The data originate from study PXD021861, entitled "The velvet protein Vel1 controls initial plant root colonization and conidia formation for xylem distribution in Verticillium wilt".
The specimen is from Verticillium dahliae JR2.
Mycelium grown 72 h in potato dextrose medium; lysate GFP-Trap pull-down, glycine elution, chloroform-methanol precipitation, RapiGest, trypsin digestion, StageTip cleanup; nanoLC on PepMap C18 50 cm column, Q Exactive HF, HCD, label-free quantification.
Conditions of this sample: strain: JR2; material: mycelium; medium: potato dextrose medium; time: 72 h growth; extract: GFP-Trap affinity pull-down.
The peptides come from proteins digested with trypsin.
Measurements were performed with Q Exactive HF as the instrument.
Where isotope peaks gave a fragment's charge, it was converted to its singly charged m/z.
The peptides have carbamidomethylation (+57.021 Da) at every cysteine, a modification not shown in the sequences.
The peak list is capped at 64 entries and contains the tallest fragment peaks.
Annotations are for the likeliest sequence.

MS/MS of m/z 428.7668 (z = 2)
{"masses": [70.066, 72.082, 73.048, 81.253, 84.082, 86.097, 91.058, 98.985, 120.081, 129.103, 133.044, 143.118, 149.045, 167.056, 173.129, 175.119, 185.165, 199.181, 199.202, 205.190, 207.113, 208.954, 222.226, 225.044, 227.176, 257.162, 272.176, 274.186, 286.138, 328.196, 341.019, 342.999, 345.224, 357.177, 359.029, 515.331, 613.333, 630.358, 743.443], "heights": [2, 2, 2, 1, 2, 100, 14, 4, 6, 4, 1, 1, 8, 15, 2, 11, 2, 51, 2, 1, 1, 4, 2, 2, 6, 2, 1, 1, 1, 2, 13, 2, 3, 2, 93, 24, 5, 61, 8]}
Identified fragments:
| m/z | ion |
|---|---|
| 72.08 | imm V |
| 86.10 | imm L/I |
| 175.12 | y1 |
| 199.18 | a2 |
| 227.18 | b2 |
| 257.16 | y2-NH3 |
| 274.19 | y2 |
| 357.18 | internal LNE |
| 613.33 | y5-NH3 |
| 630.36 | y5 |
| 743.44 | y6 |
Candidate peptides:
1) ILNELVR [firm, 98%]
Modifications: none; Molecular formula: C38H69N11O11; Explained intensity: 54%; Bond coverage: 4 of 6; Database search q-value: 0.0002; Observed mass: 855.519 Da; Order not shown by the fragments: N3-L5